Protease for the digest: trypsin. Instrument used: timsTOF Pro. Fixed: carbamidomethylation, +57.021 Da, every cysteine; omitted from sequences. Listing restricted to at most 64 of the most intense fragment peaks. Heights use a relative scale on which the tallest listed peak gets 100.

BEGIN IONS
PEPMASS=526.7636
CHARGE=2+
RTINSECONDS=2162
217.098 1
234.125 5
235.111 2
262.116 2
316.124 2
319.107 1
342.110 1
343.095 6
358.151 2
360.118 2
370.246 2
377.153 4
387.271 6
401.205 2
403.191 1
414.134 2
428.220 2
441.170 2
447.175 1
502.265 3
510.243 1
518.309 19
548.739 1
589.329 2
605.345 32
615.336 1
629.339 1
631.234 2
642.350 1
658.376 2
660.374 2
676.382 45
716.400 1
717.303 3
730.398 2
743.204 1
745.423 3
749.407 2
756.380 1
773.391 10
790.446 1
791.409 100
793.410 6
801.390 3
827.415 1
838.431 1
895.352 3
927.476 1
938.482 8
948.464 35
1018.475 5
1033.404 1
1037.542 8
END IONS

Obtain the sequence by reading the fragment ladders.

The precursor at m/z 526.7636, charge 2+, has a neutral mass of 1051.513 Da.

y ions, from the C-terminus, starting at water plus a proton (19.018):
y(n) 387.271: +368.253 = a stretch of undetermined residues
y(n) 518.309: +131.038 = M
y(n) 605.345: +87.036 = S
y(n) 676.382: +71.037 = A
y(n) 791.409: +115.027 = D
y(n) 938.482: +147.073 = F
From: last y ion; to: whole peptide (MH+); difference: 114.04 = N

b ions read from the N-terminal end; the starting point is a proton (1.007):
b2 262.116: +261.109 = a gap consistent with F + N
b3 377.153: +115.037 = D

Result: NFDASM(368.253 Da), incomplete where a mass is shown.

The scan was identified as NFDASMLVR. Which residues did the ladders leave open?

- LVR: calculated 368.254, observed 368.253
Peptide mass: 1051.512 Da (calculated).

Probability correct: 99%
Explained peaks:
* 234.125 = a2
* 262.116 = b2
* 360.118 = b3-NH3
* 370.246 = y3-NH3
* 377.153 = b3
* 387.271 = y3
* 518.309 = y4
* 605.345 = y5
* 658.376 = y6-H2O
* 676.382 = y6
* 773.391 = y7-H2O
* 791.409 = y7
* 938.482 = y8